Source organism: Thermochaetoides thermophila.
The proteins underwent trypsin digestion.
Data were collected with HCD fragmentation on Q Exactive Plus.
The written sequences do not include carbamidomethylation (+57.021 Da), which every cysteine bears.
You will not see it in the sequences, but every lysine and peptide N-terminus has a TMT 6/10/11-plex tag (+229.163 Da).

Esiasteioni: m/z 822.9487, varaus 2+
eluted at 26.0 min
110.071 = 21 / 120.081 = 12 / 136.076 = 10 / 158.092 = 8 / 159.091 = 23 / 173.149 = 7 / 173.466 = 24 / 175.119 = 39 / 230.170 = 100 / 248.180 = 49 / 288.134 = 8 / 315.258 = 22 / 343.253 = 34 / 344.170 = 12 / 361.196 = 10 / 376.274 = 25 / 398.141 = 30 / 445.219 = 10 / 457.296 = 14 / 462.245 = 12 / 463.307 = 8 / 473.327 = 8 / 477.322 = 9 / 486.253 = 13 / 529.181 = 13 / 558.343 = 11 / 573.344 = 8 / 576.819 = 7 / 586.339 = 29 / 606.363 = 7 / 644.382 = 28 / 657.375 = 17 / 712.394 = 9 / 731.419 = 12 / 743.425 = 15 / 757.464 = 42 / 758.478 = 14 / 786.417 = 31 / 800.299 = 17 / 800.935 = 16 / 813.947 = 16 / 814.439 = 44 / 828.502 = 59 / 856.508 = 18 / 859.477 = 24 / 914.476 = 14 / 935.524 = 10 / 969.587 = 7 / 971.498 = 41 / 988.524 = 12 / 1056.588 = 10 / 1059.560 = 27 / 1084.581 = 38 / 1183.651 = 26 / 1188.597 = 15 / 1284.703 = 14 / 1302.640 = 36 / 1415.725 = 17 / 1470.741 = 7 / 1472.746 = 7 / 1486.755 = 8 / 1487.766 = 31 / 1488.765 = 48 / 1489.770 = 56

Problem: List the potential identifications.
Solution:
1. LNEAEQGLVTWR | confident

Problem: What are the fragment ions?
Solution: 230.170 -> tag ion, 814.439 -> parent-NH3++, 971.498 -> b7+, 175.119 -> y1+, 1084.581 -> b8+, 1302.640 -> y11+, 343.253 -> b1+, 786.417 -> b5+, 586.339 -> b3+, 1059.560 -> y9+, 1183.651 -> b9+, 859.477 -> y7+, 159.091 -> imm(W), 315.258 -> a1+, 657.375 -> b4+, 813.947 -> parent-H2O++, 1188.597 -> y10+, 457.296 -> b2+, 1284.703 -> b10+, 914.476 -> b6+, 486.253 -> y8-NH3++, 344.170 -> y2-NH3+, 988.524 -> y8+, 462.245 -> y3+, 731.419 -> y6+, 558.343 -> a3+, 1056.588 -> a8+, 445.219 -> y3-NH3+, 361.196 -> y2+, 288.134 -> internal TW, 158.092 -> y1-NH3+

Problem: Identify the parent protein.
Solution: Putative 40S ribosomal protein (CTHT_0018890, G0S2Y0, Chaetomium thermophilum), residues 1034 to 1045.